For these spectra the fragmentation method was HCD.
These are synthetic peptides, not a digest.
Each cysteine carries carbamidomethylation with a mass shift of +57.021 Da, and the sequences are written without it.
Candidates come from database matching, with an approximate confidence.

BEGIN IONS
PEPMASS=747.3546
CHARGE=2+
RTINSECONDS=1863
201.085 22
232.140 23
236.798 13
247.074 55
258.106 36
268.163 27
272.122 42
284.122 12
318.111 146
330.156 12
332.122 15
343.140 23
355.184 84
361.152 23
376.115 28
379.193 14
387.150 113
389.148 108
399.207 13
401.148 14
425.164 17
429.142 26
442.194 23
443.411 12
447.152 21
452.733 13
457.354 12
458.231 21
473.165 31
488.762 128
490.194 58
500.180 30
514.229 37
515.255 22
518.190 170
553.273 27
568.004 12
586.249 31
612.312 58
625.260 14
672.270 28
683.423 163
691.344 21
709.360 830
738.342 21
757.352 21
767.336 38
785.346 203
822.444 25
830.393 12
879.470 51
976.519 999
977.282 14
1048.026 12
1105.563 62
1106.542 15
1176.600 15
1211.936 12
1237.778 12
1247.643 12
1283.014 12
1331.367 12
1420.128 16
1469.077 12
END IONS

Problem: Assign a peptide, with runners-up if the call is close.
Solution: MDAAEPGLPPGPEGR
Reliability: firm, 99%

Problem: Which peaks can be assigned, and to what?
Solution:
mz,ion
201.085,int. AE
232.140,y_2
247.074,b_2
258.106,int. DAA
268.163,int. PGL
272.122,int. AAE
284.122,int. EPG
318.111,b_3
355.184,y_7++
361.152,a_4
387.150,int. DAAE
389.148,b_4
458.231,y_4
488.762,y_10++
490.194,a_5
500.180,b_5-H2O
515.255,y_5
518.190,b_5
612.312,y_6
672.270,b_7
691.344,y_7-H2O
709.360,y_7
738.342,precursor-H2O++
757.352,a_8
767.336,b_8-H2O
785.346,b_8
822.444,y_8
879.470,y_9
976.519,y_10
1105.563,y_11
1176.600,y_12
1247.643,y_13

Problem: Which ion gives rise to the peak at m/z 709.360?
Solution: m/z 709.360 is due to y_7, that is, the last 7 residues (PPGPEGR), charge 1+.